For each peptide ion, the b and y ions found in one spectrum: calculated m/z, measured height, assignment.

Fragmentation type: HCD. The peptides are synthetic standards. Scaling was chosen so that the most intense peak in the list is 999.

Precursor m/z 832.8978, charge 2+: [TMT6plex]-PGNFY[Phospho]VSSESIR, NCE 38
175.119(999) y1 / 288.203(190) y2 / 375.235(599) y3 /
384.244(200) b2 / 498.287(310) b3 / 504.278(100) y4 /
591.310(100) y5 / 645.356(350) b4 / 678.342(180) y6 /
777.410(100) y7 / 888.385(280) b5 / 987.454(140) b6 /
1020.440(90) y8 / 1074.486(90) b7 / 1161.518(40) b8 /
1167.508(100) y9 / 1290.561(70) b9 / 1490.677(210) b11

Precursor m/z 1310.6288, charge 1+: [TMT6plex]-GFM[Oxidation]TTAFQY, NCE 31
287.192(371) b1 / 310.140(57) y2 / 434.260(999) b2 /
457.208(57) y3 / 581.295(457) b3 / 682.343(428) b4 /
783.391(771) b5 / 854.428(942) b6 / 1001.496(685) b7 /
1129.555(400) b8

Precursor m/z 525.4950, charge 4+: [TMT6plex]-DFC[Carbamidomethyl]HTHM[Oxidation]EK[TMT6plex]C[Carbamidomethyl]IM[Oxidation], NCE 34
166.053(999) y1 / 279.137(160) y2 / 343.159(30) b6^3+ /
345.197(500) b1 / 392.171(130) b7^3+ / 395.181(150) b4^2+ /
435.185(130) b8^3+ / 445.705(150) b5^2+ / 492.266(120) b2 /
514.234(350) b6^2+ / 554.271(599) b9^3+ / 585.594(50) y11^3+ /
587.752(70) b7^2+ / 607.614(500) b10^3+ / 645.309(140) b11^3+ /
652.296(380) b3 / 789.355(130) b4 / 890.403(110) b5

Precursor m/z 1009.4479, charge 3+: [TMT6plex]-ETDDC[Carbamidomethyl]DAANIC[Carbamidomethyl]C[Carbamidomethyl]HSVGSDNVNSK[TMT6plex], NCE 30
359.213(100) b1 / 376.276(200) y1 / 463.308(200) y2 /
575.287(200) b3 / 577.351(400) y3 / 676.419(100) y4 /
686.855(100) y11^2+ / 690.314(300) b4 / 790.462(400) y5 /
896.350(200) b13^2+ / 905.489(200) y6 / 939.866(300) b14^2+ /
965.372(500) b6 / 989.401(100) b15^2+ / 992.521(200) y7 /
1031.486(100) y17^2+ / 1036.409(200) b7 / 1049.542(999) y8 /
1107.446(300) b8 / 1148.611(400) y9 / 1221.489(400) b9 /
1235.643(599) y10 / 1334.573(300) b10 / 1372.702(200) y11 /
1494.604(100) b11

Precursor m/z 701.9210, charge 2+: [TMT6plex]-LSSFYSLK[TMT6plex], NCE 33
343.254(679) b1 / 376.276(749) y1 / 430.286(400) b2 /
489.360(230) y2 / 517.318(310) b3 / 576.392(460) y3 /
664.387(380) b4 / 739.455(430) y4 / 827.450(360) b5 /
886.524(340) y5 / 914.482(400) b6 / 973.556(380) y6 /
1027.566(220) b7 / 1060.588(999) y7

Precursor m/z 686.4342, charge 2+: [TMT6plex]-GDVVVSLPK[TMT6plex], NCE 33
287.192(50) b1 / 376.276(80) y1 / 402.219(500) b2 /
473.328(999) y2 / 501.287(270) b3 / 586.413(110) y3 /
600.355(360) b4 / 673.445(290) y4 / 699.424(270) b5 /
772.513(160) y5 / 786.456(220) b6 / 871.581(90) y6 /
899.540(150) b7 / 970.650(60) y7

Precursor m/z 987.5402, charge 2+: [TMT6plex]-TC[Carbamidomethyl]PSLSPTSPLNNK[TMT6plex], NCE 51
331.218(999) b1 / 376.276(280) y1 / 490.319(150) y2 /
491.249(859) b2 / 588.301(80) b3 / 604.362(110) y3 /
675.333(400) b4 / 717.446(30) y4 / 742.420(50) y12^2+ /
788.417(110) b5 / 814.498(50) y5 / 875.449(60) b6

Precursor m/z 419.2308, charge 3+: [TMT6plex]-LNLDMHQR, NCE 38
175.119(310) y1 / 220.622(480) y3^2+ / 286.142(240) y4^2+ /
303.178(509) y2 / 343.254(450) b1 / 343.656(20) y5^2+ /
440.236(589) y3 / 457.297(999) b2 / 570.381(170) b3 /
571.277(280) y4 / 685.408(519) b4 / 686.304(130) y5 /
799.388(10) y6 / 816.449(20) b5 / 913.431(10) y7

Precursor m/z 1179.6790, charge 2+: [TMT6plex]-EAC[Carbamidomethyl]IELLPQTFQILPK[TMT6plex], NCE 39
359.213(130) b1 / 376.276(140) y1 / 430.250(90) b2 /
473.328(999) y2 / 586.413(190) y3 / 590.281(200) b3 /
699.497(40) y4 / 703.365(110) b4 / 827.555(20) y5 /
832.407(440) b5 / 945.491(410) b6 / 974.624(20) y6 /
1058.575(340) b7 / 1075.671(10) y7 / 1283.687(10) b9 /
1300.783(60) y9

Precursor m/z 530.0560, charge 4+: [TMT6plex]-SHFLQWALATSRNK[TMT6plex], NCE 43
227.634(140) b2^2+ / 301.168(230) b3^2+ / 317.202(170) b1 /
357.710(60) b4^2+ / 367.230(30) y4^2+ / 376.276(400) y1 /
417.753(40) y5^2+ / 421.740(70) b5^2+ / 453.272(170) y6^2+ /
454.261(999) b2 / 490.319(80) y2 / 509.814(210) y7^2+ /
514.779(10) b6^2+ / 545.333(330) y8^2+ / 550.298(20) b7^2+ /
601.330(270) b3 / 638.372(200) y9^2+ / 702.401(70) y10^2+ /
714.414(100) b4 / 758.943(10) y11^2+ / 834.500(10) y5 /
842.472(30) b5 / 905.537(30) y6 / 1018.621(10) y7 /
1089.658(20) y8